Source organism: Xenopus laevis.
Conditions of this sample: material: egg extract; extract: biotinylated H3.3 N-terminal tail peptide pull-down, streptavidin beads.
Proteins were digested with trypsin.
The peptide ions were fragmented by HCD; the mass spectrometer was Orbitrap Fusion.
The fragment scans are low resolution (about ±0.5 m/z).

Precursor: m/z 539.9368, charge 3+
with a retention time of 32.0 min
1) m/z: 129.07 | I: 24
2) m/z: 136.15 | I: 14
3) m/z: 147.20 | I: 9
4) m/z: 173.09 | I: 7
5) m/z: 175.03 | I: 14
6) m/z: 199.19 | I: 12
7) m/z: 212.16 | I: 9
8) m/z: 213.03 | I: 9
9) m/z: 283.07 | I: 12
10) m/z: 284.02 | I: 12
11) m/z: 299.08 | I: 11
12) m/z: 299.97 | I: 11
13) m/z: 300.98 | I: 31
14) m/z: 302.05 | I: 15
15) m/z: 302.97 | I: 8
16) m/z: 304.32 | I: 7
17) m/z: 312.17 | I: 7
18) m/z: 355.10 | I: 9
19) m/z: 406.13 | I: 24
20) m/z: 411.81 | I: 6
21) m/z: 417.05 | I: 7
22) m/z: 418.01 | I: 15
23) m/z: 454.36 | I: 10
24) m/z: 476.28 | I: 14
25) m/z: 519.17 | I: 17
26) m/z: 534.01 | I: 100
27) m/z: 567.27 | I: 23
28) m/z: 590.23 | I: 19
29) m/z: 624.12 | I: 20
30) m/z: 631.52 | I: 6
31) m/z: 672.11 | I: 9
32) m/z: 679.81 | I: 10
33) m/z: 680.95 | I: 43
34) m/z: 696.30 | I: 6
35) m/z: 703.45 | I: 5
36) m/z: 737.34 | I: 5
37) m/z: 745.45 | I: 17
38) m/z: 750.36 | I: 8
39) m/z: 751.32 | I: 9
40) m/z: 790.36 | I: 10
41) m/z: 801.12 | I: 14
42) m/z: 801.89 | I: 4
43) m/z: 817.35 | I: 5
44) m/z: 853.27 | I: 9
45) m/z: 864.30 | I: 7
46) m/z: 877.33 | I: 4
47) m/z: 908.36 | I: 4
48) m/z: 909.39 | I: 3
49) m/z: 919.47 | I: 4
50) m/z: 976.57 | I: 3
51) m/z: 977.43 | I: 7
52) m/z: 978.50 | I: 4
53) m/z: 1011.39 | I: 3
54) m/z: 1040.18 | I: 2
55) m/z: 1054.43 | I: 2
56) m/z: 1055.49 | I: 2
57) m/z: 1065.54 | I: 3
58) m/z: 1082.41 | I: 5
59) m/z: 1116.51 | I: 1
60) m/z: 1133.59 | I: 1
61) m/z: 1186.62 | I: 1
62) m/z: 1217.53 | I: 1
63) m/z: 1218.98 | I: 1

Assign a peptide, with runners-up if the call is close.
QENIRINGCAIQCR [0.99]

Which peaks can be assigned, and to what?
y1 175.03
b3-NH3 355.10
y3 406.13
b8-H2O++ or y12+++ 454.36
y4 519.17
precursor-H2O+++ 534.01
y10++ 567.27
y5 590.23
y11++ or b5-NH3 624.12
y12++ 680.95
b6-NH3 737.34
y13++ 745.45
y7 750.36
y8 864.30
b8-NH3 908.36
y9 977.43
y9 M+1 978.50
b9-NH3 1011.39
b10-NH3 1082.41
y10 1133.59